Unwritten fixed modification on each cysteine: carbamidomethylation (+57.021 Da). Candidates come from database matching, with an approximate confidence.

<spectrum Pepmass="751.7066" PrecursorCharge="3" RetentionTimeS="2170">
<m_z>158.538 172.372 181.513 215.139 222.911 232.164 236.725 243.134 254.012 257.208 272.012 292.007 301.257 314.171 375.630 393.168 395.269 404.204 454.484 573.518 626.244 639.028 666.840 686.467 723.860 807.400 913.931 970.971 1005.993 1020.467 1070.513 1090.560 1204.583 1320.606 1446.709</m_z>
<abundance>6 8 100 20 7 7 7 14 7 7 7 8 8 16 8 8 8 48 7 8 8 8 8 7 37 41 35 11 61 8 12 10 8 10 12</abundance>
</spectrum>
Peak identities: y7 at 807.400 | y7^2 at 404.204 | y15^2 at 913.931 | y17^2 at 1005.993 | y18^2 at 1070.513 | b2 at 243.134 | b3 at 314.171 | b12 at 1446.709 | b12^2 at 723.860 | a2 at 215.139
Candidate: LEAIYDRIDELDPATFESR (90%)
Theoretical neutral mass: 2252.0961 Da | Species: Chlamydomonas reinhardtii

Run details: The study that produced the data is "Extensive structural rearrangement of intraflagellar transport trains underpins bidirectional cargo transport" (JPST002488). Taxon: Chlamydomonas reinhardtii. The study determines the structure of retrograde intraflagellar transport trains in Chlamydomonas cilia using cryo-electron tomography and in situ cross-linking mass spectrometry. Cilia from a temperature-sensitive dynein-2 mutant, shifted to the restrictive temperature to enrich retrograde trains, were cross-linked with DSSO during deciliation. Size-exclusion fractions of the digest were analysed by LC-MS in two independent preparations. The digestion used trypsin. Acquisition was done on Orbitrap Eclipse.